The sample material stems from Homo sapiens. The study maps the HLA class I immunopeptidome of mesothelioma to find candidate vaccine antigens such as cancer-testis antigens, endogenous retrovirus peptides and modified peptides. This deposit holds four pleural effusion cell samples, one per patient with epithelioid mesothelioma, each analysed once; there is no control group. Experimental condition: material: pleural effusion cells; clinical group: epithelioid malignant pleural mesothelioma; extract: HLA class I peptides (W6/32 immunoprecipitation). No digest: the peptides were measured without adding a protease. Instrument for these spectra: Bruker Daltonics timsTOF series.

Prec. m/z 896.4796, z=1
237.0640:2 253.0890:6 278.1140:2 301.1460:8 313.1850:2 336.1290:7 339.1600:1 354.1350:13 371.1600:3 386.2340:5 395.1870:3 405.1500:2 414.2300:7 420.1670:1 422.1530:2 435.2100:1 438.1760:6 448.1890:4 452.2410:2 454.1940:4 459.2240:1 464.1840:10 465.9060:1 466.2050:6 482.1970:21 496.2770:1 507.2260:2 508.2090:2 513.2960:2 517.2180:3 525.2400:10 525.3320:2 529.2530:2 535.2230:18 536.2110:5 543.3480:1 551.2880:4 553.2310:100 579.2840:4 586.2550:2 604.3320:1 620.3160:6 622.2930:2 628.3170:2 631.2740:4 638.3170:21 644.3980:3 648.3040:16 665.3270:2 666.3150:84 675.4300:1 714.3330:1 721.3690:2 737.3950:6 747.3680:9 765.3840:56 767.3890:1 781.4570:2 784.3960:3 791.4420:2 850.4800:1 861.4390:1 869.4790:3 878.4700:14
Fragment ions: 543.3480 y5+; 644.3980 y6+; 781.4570 y7+; 253.0890 b2+; 354.1350 b3+; 482.1970 b4+; 553.2310 b5+; 666.3150 b6+; 765.3840 b7+; 464.1840 b4-H2O+; 535.2230 b5-H2O+; 536.2110 b5-NH3+; 648.3040 b6-H2O+; 747.3680 b7-H2O+; 525.2400 a5+; 638.3170 a6+; 737.3950 a7+; 878.4700 prec-H2O+; 301.1460 internal TQA; 313.1850 internal QAI; 414.2300 internal TQAI
Assignment: DHTQAIVL, 99%
Modifications: none | Calculated mass: 895.4763 Da | Error: -4.5 ppm | Explained intensity: 78% | Bonds covered: 7 of 7 | Protein: Integrin beta-7 (ITGB7, P26010) | Order not shown by the fragments: none